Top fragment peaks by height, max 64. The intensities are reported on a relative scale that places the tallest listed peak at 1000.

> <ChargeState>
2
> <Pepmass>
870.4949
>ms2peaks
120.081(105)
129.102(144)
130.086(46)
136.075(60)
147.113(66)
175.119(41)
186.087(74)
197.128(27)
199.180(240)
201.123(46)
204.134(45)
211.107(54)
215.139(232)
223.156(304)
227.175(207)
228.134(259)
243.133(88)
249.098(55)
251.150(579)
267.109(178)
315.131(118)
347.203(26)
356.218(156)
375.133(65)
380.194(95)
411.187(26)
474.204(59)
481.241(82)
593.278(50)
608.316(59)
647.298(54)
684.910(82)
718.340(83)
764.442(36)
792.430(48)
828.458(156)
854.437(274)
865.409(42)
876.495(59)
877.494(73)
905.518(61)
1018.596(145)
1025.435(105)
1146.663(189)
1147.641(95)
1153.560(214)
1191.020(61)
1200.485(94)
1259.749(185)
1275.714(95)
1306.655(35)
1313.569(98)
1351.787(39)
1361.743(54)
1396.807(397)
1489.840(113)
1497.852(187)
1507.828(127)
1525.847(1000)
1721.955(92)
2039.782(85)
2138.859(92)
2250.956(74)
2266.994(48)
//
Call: HLKNDIALLQLHEPV (prob. 99%)
PTMs: none
Calculated monoisotopic mass: 1738.9730 Da
Intensity explained: 56%
Protein match: Peptidase S1 domain-containing protein (NEMVEDRAFT_v1g105779, A7S5Y0)
Protein's organism: Nematostella vectensis
Neutral mass: 1738.975 Da
Labelled peaks: y2-H2O (197.128), internal LL-CO (199.180), y2 (215.139), a2 (223.156), internal LL (227.175), internal HE-H2O (249.098), b2 (251.150), internal HE (267.109), internal LHE (380.194), y4 (481.241), b5 (608.316), a7 (764.442), b7 (792.430), b8 (905.518), b9 (1018.596), b10 (1146.663), b11 (1259.749), y12 (1361.743), b12 (1396.807), y13 (1489.840), a13 (1497.852), b13-H2O (1507.828), b13 (1525.847)

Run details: The material is from Nematostella vectensis. Enzyme used for proteolysis: trypsin. The mass spectrometer used for acquisition was Q Exactive. Where isotope peaks gave a fragment's charge, it was converted to its singly charged m/z.